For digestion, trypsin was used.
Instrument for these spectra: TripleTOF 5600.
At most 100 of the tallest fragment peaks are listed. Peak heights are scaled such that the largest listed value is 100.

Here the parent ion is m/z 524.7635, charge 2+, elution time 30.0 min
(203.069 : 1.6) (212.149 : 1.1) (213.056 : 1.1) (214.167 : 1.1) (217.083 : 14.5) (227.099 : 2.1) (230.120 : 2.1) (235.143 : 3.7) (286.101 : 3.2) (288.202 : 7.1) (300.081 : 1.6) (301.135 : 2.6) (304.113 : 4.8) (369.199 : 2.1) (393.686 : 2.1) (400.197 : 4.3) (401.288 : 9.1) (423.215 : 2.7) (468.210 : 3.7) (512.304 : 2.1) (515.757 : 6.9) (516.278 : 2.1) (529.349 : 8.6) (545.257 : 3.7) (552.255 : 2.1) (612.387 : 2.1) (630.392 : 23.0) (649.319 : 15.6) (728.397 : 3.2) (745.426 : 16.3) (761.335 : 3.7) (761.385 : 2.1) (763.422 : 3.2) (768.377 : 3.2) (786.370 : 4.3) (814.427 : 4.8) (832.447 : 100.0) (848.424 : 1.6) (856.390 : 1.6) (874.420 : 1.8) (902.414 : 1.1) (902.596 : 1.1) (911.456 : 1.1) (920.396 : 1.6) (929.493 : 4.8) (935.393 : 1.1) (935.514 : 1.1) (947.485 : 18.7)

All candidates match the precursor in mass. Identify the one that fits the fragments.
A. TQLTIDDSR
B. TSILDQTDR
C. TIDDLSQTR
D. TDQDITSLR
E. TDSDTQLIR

Answer E: TDSDTQLIR. Ion types: b and y; matched: 2 for A, 2 for B, 2 for C, 6 for D and 11 for E.

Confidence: near certain, 99%
Assigned peaks: 203.069 (internal DS) | 217.083 (b2) | 286.101 (b3-H2O) | 288.202 (y2) | 304.113 (b3) | 401.288 (y3) | 515.757 (prec-H2O^2) | 529.349 (y4) | 612.387 (y5-H2O) | 630.392 (y5) | 728.397 (y6-NH3) | 745.426 (y6) | 761.335 (b7) | 832.447 (y7) | 874.420 (b8) | 947.485 (y8)